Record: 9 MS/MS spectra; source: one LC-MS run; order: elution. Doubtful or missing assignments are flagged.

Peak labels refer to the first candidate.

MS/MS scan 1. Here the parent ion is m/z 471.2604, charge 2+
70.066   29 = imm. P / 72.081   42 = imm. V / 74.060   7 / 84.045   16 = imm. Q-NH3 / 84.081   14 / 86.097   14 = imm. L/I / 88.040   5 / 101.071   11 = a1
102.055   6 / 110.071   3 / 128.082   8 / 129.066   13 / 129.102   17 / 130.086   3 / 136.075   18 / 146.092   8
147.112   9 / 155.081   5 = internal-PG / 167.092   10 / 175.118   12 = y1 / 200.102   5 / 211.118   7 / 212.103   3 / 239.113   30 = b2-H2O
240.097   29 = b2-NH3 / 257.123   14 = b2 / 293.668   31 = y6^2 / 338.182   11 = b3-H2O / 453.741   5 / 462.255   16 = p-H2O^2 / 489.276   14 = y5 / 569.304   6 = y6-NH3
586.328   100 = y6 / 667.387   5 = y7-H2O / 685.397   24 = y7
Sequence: QQVPGSGLR
Confidence: secure, 99%
PTMs: none
Termini: one end was not made by the enzyme

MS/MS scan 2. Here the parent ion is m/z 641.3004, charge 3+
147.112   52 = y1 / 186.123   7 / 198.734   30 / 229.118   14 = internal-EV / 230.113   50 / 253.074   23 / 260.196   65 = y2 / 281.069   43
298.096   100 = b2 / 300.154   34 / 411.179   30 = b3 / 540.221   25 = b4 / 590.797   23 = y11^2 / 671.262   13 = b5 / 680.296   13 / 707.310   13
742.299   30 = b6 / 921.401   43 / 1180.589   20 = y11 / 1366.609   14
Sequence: C(cam)HIEMAPGSHAQEVDIK
Confidence: probable, 90%
PTMs: carbamidomethylation on C1
Protein's organism: Bos taurus
Termini: one end was not made by the enzyme

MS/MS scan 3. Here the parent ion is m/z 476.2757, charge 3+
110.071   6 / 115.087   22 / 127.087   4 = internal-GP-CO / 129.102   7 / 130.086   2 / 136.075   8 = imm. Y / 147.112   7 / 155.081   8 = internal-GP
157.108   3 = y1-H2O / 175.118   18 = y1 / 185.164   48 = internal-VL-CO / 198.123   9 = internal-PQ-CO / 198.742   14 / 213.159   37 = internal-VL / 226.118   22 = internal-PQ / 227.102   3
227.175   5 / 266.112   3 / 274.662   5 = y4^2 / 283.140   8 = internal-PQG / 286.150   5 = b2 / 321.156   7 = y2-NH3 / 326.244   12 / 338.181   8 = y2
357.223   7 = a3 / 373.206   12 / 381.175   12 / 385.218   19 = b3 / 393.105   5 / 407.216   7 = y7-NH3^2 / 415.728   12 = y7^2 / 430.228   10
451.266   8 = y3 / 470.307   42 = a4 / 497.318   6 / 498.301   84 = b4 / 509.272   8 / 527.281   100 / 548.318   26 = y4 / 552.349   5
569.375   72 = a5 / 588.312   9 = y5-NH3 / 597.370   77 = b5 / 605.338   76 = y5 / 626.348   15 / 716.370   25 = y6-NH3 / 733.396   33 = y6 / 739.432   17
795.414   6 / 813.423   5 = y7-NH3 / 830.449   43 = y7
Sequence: REVLVPQGPLYR
Confidence: secure, 99%
PTMs: none
Protein's organism: Bos taurus
Termini: one end was not made by the enzyme

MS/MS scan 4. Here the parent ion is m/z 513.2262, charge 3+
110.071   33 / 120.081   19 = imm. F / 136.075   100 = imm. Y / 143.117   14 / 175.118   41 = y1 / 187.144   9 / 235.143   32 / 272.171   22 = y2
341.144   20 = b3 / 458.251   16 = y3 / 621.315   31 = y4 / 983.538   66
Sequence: PQDFENGEYWPR
Confidence: probable, 90%
PTMs: none

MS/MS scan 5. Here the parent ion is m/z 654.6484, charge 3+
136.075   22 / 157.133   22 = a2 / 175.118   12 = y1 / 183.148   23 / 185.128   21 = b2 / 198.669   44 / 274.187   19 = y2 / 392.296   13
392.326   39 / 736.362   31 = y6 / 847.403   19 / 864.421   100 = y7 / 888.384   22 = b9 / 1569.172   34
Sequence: ALAENSGMNPIQTMTEVR
Confidence: probable, 90%
PTMs: none
Protein's organism: Bos taurus
Termini: one end was not made by the enzyme

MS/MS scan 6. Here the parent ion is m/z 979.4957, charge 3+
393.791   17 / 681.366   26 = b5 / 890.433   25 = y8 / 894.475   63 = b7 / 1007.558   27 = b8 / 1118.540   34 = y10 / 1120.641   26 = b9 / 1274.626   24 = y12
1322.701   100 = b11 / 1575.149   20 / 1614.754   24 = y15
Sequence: (cam)-RPQELVNLLSDPDQGVEVTGHFETAK
Confidence: outside chance, 35%

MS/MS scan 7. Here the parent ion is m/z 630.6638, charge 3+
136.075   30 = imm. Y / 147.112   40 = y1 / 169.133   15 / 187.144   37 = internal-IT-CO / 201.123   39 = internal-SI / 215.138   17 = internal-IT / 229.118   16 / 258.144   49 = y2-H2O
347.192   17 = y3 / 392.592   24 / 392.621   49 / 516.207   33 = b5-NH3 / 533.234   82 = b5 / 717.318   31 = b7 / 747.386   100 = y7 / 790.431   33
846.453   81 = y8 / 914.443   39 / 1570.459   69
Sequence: PTGYNPSITIVGTLEAEK
Confidence: probable, 90%
PTMs: none
Protein's organism: Bos taurus

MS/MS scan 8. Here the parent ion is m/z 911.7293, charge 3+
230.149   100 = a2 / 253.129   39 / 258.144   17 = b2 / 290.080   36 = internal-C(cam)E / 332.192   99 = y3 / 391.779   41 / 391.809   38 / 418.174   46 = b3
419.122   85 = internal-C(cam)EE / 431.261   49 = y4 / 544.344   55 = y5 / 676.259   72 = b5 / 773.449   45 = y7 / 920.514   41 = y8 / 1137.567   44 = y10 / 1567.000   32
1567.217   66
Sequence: (cam)-SIC(cam)EEFSQQADDEGC(cam)FTQLVNAK
Confidence: outside chance, 35%

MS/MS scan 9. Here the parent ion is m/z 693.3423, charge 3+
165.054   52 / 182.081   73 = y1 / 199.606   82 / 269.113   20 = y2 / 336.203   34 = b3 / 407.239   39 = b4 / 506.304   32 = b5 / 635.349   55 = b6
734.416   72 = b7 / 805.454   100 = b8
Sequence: VVHAVEVALATFNAESNGSY
Confidence: probable, 90%
PTMs: none
Protein's organism: Bos taurus
Termini: one end was not made by the enzyme

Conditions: The sample under study is from Bos taurus. Cells incubated 12 h in RPMI with 20% EV-depleted FCS; EV isolated from supernatant by ultracentrifugation, trypsin-digested; nanoLC-MS/MS on Q Exactive HF with Ultimate 3000; label-free quantification in Progenesis QI, Mascot search. The sample: strain: TBL20 (BL20 infected with Theileria annulata Hissar); material: extracellular vesicles from culture supernatant; treatment: Theileria annulata infection; time: 12 hours conditioning; medium: RPMI with 20% EV-depleted fetal calf serum; extract: ultracentrifugation EV pellet, tryptic digest. Proteins were cut into peptides with trypsin.